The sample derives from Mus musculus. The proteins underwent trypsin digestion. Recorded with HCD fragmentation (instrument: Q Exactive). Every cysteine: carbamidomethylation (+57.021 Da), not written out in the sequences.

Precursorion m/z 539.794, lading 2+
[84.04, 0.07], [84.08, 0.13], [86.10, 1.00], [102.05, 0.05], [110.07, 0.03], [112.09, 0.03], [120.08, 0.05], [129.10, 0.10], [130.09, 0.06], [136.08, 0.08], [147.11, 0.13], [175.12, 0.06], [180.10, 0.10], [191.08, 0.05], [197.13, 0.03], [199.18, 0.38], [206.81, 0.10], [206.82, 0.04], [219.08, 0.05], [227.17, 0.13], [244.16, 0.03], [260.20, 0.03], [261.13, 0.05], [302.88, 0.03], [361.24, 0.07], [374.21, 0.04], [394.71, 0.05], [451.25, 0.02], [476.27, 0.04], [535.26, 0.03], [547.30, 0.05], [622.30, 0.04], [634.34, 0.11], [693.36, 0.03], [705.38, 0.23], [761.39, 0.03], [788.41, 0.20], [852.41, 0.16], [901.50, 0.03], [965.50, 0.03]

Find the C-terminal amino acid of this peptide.
Lysine, written K.

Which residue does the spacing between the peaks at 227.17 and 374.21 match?
Between the peaks lies a gap of 147.04, matching methionine (M) with oxidation, for which the residue mass is 147.04.

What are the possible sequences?
ILM(+15.99)ASADTLK
Assignment confidence: very high, 99%

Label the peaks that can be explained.
imm(K-NH3) (84.08), imm(L/I) (86.10), y1-H2O (129.10), y1-NH3 (130.09), y1 (147.11), internal-M(+15.99)A-CO (191.08), a2 (199.18), internal-M(+15.99)A (219.08), b2 (227.17), y2 (260.20), internal-LM(+15.99) (261.13), y3 (361.24), b3 (374.21), y4 (476.27), y5 (547.30), y6 (634.34), y7 (705.38), y8-CH4SO (788.41), y8 (852.41), y9-CH4SO (901.50), y9 (965.50)

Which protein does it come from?
Titin (Ttn, A2ASS6), residues 3967 to 3976.